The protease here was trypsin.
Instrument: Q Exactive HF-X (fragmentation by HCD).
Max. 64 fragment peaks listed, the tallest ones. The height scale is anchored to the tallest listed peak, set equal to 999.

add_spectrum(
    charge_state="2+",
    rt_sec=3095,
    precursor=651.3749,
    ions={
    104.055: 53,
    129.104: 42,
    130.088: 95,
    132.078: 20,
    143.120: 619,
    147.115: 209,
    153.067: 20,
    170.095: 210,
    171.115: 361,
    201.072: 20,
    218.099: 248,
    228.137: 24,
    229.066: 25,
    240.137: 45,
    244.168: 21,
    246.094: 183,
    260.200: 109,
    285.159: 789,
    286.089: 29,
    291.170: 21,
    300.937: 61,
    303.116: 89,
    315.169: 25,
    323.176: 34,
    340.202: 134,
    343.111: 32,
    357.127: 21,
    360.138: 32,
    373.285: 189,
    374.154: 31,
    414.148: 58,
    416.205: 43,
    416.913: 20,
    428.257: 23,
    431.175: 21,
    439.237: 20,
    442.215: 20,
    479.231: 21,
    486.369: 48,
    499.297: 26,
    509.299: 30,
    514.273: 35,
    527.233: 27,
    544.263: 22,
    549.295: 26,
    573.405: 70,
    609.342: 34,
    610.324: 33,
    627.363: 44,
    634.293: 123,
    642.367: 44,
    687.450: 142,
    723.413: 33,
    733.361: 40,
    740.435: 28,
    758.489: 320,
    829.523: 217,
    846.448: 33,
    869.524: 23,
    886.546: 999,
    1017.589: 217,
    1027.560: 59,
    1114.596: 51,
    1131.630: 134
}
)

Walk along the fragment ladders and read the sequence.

The precursor ion (m/z 651.3749, charge 2+) has a neutral mass of 1300.735 Da.

Here is the y series, read from the C-terminus and starting from water plus a proton (19.018):
y1 147.115: +128.097 = K
y2 260.200: +113.085 = L/I
y3 373.285: +113.085 = L/I
y4 486.369: +113.084 = L/I
y5 573.405: +87.036 = S
y6 687.450: +114.045 = N
y7 758.489: +71.039 = A
y8 829.523: +71.034 = A
y9 886.546: +57.023 = G
y10 1017.589: +131.043 = M
y11 1131.630: +114.041 = N
Final y -> MH+: 170.11 = a gap that could be A + V, or G + L/I

b-ion series, N-terminus onward, starting at 1.007 (a proton):
b2 171.115: +170.108 = a gap that could be A + V, or G + L/I
b3 285.159: +114.044 = N
b4 416.205: +131.046 = M
b? 544.263: +128.058 = a gap that could be Q, or A + G

Putting the steps together: [170.108 Da]NMGAANSLLLK. This is not a full sequence. L stands for leucine or isoleucine, which have the same mass.

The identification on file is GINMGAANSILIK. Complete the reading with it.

Gap 170.108 -> GI (170.106)
The whole peptide comes to 1300.717 Da, against 1300.735 measured.

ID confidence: 99%
Peak assignments: 886.55: y9; 285.16: b3; 143.12: a2; 171.12: b2; 758.49: y7; 218.10: int. NM-CO; 829.52: y8; 1017.59: y10; 147.12: y1; 373.29: y3; 246.09: int. NM; 687.45: y6; 1131.63: y11; 260.20: y2; 130.09: y1-NH3; 303.12: int. NMG; 573.41: y5; 104.06: immonium M; 1114.60: y11-NH3; 486.37: y4; 642.37: precursor-H2O^2; 416.21: b4; 129.10: y1-H2O; 374.15: int. NMGA; 509.30: y10^2; 527.23: b6-NH3; 315.17: int. NSI; 228.14: int. IN; 869.52: y9-NH3; 428.26: int. NSIL; 544.26: b6